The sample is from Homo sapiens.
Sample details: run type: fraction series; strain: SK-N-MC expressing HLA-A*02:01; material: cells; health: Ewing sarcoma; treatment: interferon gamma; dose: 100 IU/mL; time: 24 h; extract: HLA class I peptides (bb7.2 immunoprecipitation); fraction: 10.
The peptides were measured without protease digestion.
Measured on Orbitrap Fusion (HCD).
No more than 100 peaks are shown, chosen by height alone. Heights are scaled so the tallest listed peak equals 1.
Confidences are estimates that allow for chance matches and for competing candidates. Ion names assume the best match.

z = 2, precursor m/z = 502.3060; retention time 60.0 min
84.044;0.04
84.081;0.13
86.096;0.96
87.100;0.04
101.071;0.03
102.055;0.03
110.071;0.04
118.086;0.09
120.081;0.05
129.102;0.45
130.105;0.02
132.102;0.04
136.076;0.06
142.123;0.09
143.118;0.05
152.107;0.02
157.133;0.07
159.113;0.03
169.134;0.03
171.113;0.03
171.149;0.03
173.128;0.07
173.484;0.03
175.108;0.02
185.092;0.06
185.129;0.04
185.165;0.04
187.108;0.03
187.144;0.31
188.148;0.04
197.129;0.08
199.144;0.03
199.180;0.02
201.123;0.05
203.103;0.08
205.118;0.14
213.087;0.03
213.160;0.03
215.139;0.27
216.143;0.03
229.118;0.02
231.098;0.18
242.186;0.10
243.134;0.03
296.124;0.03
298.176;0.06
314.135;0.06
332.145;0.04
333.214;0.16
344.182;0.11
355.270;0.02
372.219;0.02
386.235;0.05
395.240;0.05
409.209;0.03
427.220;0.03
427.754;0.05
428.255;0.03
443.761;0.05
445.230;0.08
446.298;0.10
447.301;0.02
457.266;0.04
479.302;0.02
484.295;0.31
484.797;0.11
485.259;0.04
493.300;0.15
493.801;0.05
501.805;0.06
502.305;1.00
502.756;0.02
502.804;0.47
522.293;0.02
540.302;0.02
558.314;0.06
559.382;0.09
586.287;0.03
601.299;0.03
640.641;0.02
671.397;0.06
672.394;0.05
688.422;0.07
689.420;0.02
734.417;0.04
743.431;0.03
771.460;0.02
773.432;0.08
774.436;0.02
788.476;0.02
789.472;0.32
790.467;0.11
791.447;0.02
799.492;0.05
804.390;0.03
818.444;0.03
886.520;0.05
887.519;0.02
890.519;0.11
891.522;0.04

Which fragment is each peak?
502.31 [parent++] | 86.10 [imm(L/I)] | 502.80 [parent++ 13C] | 789.47 [y7+] | 187.14 [a2+] | 215.14 [b2+] | 231.10 [TE internal] | 333.21 [y3+] | 493.30 [parent-H2O++] | 205.12 [y2+] | 84.08 [imm(K-NH3)] | 890.52 [y8+] | 344.18 [TEI internal] | 242.19 [LK internal] | 446.30 [y4+] | 559.38 [y5+] | 118.09 [y1+] | 203.10 [TT internal] | 445.23 [b4+] | 197.13 [b2-H2O+] | 688.42 [y6+] | 314.14 [TTE-H2O internal] | 185.09 [TT-H2O internal] | 558.31 [b5+] | 671.40 [b6+] | 298.18 [b3-H2O+] | 886.52 [b8+] | 672.39 [b6+ 13C] | 395.24 [y7++] | 386.24 [y7-H2O++] | 799.49 [b7+] | 493.80 [parent-H2O++ 13C] | 443.76 [b8++] | 891.52 [y8+ 13C] | 84.04 [imm(E-H2O)] | 332.15 [TTE internal] | 87.10 [imm(L/I) 13C] | 457.27 [TEIL internal] | 188.15 [a2+ 13C] | 243.13 [EI internal] | 427.22 [b4-H2O+] | 216.14 [b2+ 13C] | 187.11 [y2-H2O+] | 102.06 [imm(E)] | 213.09 [TE-H2O internal] | 689.42 [y6+ 13C] | 355.27 [ILK internal] | 771.46 [y7-H2O+] | 175.11 [TT-CO internal] | 540.30 [b5-H2O+] | 887.52 [b8+ 13C] | 447.30 [y4+ 13C]

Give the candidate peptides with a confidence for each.
ITTEILKSV
P(correct): 0.99
Alternative assignments: nothing close

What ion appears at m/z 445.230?
The annotation at m/z 445.230 is b4+, which stands for the first 4 residues (ITTE), charge 1+.